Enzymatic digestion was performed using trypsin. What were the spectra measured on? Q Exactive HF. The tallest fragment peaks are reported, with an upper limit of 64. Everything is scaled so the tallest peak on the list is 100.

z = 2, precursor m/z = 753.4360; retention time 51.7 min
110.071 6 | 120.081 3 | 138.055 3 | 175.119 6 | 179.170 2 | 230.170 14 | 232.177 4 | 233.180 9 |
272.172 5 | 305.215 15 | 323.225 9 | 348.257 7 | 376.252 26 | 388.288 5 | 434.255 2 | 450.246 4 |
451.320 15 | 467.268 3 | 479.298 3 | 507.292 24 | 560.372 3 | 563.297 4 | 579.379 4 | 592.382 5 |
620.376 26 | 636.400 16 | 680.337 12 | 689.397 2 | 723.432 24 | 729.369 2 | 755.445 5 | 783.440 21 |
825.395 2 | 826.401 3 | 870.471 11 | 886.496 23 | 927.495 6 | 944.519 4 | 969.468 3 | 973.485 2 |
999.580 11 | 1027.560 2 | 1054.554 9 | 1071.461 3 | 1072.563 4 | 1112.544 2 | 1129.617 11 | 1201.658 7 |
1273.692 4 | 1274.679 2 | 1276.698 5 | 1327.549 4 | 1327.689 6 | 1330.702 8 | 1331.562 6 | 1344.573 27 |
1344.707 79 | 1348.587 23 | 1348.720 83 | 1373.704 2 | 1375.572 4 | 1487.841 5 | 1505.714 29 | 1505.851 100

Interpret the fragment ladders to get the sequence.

A precursor at m/z 753.4360 with charge 2+ means a neutral mass of 1504.857 Da.

y ions: C-terminus first, starting mass water plus a proton (19.018):
y1 451.320: +432.302 = K(+304.21)
y2 579.379: +128.059 = Q
y3 636.400: +57.021 = G
y4 723.432: +87.032 = S
y5 886.496: +163.064 = Y
y6 999.580: +113.084 = L/I
Delta (MH+ - last y): 506.28 = a gap that fits A + M, or D + S, or T + T, after taking off the terminal +304.21 (order open)

The b series is read from the N-terminus and starts from a proton (1.007):
b1 376.252: +375.245 = A with the terminal +304.21
b2 507.292: +131.040 = M
b3 620.376: +113.084 = L/I
b4 783.440: +163.064 = Y
b5 870.471: +87.031 = S
b6 927.495: +57.024 = G
From: last b ion; to: whole peptide (MH+ - H2O); difference: 560.36 = a gap that fits K(+304.21) + Q (order open)

The match is (+304.21)-AMLYSGQK(+304.21) (calculated mass 1504.857 Da). Note that the steps do not separate L from I.

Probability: 0.99
Fragment ions: 620.376 (b3), 376.252 (b1), 507.292 (b2), 723.432 (y4), 886.496 (y5), 783.440 (b4), 636.400 (y3), 451.320 (y1), 305.215 (intact tag), 870.471 (b5), 999.580 (y6), 348.257 (a1), 927.495 (b6), 592.382 (a3), 755.445 (a4), 579.379 (y2), 479.298 (a2)